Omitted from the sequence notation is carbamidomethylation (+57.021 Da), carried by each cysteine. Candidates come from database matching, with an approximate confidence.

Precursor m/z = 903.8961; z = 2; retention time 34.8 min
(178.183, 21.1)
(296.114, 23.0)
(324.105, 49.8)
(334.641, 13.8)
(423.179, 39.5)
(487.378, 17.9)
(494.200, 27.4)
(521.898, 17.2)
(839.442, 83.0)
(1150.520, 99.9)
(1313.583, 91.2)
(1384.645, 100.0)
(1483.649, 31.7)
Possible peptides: {"CYVAYSTEDEAIETR": 0.90}
Modifications: only the fixed ones; Calculated mass: 1805.7778 Da; Backbone bonds with an ion: 4 of 14; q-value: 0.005; From protein: Acinus, isoform A (Acn, Q9VJ12); Taxon: Drosophila melanogaster; Neutral mass: 1805.778 Da
Interpreted peaks:
1150.520 → y10
1313.583 → y11
1384.645 → y12
324.105 → b2
494.200 → b4

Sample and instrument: Sample from Drosophila melanogaster. The sample: strain: S2 cells; material: nuclear extract; extract: immunoprecipitation eluate. Cleavage enzyme: trypsin. The instrument used was Orbitrap Fusion Lumos.